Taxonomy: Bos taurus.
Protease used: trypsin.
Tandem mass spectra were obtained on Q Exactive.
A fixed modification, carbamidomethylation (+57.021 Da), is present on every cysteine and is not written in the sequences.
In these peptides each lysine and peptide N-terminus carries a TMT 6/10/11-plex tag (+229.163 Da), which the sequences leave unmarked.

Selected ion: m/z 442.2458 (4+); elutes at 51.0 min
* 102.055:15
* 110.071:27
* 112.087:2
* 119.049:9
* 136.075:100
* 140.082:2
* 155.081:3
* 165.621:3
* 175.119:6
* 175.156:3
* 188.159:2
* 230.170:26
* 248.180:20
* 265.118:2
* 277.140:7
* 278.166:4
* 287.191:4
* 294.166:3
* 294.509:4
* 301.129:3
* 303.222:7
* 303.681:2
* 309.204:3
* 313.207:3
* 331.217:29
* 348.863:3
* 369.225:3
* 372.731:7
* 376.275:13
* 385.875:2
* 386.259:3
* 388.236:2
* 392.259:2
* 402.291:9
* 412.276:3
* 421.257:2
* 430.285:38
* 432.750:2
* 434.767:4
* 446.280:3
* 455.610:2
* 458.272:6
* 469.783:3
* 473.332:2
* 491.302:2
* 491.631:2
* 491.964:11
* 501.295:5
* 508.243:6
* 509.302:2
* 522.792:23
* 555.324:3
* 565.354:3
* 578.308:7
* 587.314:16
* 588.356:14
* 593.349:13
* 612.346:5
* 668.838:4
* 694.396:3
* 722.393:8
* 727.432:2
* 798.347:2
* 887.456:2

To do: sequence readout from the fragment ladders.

Converting the precursor at m/z 442.2458 (4+) to neutral mass gives 1764.954 Da.

y ions read from the C-terminal end; the starting point is water plus a proton (19.018):
y1 376.275: +357.257 = K(+229.16)
y2 491.302: +115.027 = D
y3 588.356: +97.054 = P
Difference between MH+ and the last y ion: 1177.61 = a gap of unknown composition

b ladder as read from the N-terminus, with a proton (1.007) as the base:
b1 331.217: +330.210 = T with the terminal +229.16
b2 430.285: +99.068 = V
b3 593.349: +163.064 = Y
b4 722.393: +129.044 = E

From b 722.393, y 588.356 and the neutral mass: 456.22 = a gap of unknown composition

Putting the steps together: TVYE[gap 456.22]PDK. This is not a full sequence.

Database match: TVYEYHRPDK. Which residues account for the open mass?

- YHR: calculated 456.223, observed 456.22
Peptide mass: 1764.956 Da (calculated).

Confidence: 99%
Peak labels: 376.275 y1, 491.302 y2, 588.356 y3, 372.731 y4++, 294.509 y5+++, 522.792 y6++, 348.863 y6+++, 587.314 y7++, 668.838 y8++, 331.217 b1, 430.285 b2, 593.349 b3, 722.393 b4, 727.432 y4-NH3, 432.750 y5-NH3++, 578.308 y7-H2O++, 412.276 b2-H2O, 303.222 a1, 402.291 a2, 565.354 a3, 694.396 a4, 294.166 internal HR, 301.129 internal YH, 102.055 imm(E), 110.071 imm(H), 112.087 imm(R-NH3), 136.075 imm(Y), 230.170 whole tag